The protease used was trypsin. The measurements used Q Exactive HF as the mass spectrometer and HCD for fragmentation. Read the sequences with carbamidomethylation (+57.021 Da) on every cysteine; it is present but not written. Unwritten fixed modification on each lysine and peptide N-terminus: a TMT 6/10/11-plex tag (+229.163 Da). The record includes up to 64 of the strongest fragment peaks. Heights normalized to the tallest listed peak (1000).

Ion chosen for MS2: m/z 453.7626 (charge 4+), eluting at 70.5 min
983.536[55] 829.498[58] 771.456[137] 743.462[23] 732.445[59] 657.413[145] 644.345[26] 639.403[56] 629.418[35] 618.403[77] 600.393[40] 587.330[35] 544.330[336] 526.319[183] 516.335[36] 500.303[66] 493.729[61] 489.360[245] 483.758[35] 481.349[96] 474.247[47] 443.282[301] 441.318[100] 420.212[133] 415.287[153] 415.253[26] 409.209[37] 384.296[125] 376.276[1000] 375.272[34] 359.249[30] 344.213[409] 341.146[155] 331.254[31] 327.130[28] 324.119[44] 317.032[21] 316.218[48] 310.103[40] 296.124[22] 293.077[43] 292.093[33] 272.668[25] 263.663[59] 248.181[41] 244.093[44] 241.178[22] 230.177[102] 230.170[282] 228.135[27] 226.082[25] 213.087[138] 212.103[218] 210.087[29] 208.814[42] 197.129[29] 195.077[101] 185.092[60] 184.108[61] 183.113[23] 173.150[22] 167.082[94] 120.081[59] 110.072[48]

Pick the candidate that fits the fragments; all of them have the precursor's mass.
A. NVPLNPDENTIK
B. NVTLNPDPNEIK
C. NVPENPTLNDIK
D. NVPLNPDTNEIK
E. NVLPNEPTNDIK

B, that is, NVTLNPDPNEIK.

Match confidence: 0.99
Labelled peaks: 184.11 (internal NP-CO); 185.09 (internal PD-CO); 212.10 (internal NP); 213.09 (internal PD); 226.08 (internal NE-H2O); 228.14 (internal LN); 230.17 (intact tag); 244.09 (internal NE); 316.22 (a1); 327.13 (internal NPD); 341.15 (internal PNE); 344.21 (b1); 359.25 (y1-NH3); 376.28 (y1); 415.25 (y5^2); 415.29 (a2); 443.28 (b2); 489.36 (y2); 516.34 (a3); 526.32 (b3-H2O); 544.33 (b3); 600.39 (y3-H2O); 618.40 (y3); 629.42 (a4); 639.40 (b4-H2O); 657.41 (b4); 732.45 (y4); 743.46 (a5); 771.46 (b5); 829.50 (y5); 983.54 (b7)